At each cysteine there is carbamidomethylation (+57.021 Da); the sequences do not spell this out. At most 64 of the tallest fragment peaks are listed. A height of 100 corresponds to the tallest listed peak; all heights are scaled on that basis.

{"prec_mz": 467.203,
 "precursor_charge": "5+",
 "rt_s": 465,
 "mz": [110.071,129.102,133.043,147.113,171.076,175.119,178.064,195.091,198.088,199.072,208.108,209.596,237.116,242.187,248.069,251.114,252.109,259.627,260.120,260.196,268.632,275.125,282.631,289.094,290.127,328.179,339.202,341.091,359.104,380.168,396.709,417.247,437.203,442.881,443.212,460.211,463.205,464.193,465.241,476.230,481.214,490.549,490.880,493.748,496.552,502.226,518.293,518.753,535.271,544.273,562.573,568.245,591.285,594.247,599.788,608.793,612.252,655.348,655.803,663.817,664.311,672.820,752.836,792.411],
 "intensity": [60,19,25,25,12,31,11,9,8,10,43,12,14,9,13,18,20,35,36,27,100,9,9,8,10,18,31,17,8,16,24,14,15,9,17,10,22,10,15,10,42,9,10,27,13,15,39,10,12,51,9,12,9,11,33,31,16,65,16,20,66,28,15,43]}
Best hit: GGHQTMESCQETGHHHTLER, 99%
Monoisotopic mass: 2330.9869 Da
Matched peaks:
- 175.119: y1 +R
- 417.247: y3 +LE
- 518.293: y4 +T
- 655.348: y5 +H
- 328.179: y5^2
- 792.411: y6 +H
- 396.709: y6^2
- 465.241: y7^2 +H
- 493.748: y8^2 +G
- 544.273: y9^2 +T
- 608.793: y10^2 +E
- 672.820: y11^2 +Q
- 752.836: y12^2 +C
- 502.226: y12^3
- 252.109: b3 +GGH
- 380.168: b4 +Q
- 481.214: b5 +T
- 612.252: b6 +M
- 535.271: y9-H2O^2
- 599.788: y10-H2O^2
- 663.817: y11-H2O^2
- 664.311: y11-NH3^2
- 463.205: b5-H2O
- 464.193: b5-NH3
- 594.247: b6-H2O
- 248.069: int SC
- 275.125: int HH
- 289.094: int CQ
- 110.071: Imm-H
- 133.043: Imm-C(cam)

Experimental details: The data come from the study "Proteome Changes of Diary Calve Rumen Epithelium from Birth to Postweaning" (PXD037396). In terms of species, the sample is from Bos taurus. The sample: strain: Holstein; material: rumen epithelium. For digestion, trypsin was used. These are HCD spectra acquired on Q Exactive HF.